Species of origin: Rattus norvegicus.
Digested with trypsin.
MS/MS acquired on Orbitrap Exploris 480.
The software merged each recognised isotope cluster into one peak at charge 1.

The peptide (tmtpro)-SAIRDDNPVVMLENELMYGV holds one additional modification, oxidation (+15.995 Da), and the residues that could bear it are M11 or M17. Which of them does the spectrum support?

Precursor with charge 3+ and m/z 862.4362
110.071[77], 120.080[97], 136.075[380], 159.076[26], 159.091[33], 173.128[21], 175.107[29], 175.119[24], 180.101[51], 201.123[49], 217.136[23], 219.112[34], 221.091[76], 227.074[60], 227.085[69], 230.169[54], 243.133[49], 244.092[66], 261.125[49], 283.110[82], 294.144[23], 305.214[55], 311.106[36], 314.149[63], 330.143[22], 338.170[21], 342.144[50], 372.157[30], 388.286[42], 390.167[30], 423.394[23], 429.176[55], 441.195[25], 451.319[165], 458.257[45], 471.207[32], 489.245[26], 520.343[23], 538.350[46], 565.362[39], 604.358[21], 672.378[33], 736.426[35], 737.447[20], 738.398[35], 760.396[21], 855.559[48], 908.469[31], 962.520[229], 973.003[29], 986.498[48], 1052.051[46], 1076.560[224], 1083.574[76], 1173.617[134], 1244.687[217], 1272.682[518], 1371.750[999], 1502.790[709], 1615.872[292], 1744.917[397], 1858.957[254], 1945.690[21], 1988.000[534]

Modification at M17 explains b_11 at 1502.790, b_13 at 1744.917 and b_15 at 1988.000; modification at M11 does not. The site turns out to be M17: (tmtpro)-SAIRDDNPVVMLENELM(ox)YGV.

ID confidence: 99%
Peak assignments: immonium Y 136.075 | y_2 175.107 | int. YG 221.091 | int. LE 243.133 | int. EN 244.092 | int. LM(ox) 261.125 | int. M(ox)Y-28 283.110 | intact tag 305.214 | int. M(ox)Y 311.106 | y_3 338.170 | int. ELM(ox)-18 372.157 | int. ELM(ox) 390.167 | b_6 962.520 | b_7 1076.560 | b_8 1173.617 | a_9 1244.687 | b_9 1272.682 | b_10 1371.750 | b_11 1502.790 | b_12 1615.872 | b_13 1744.917 | b_14 1858.957 | b_15 1988.000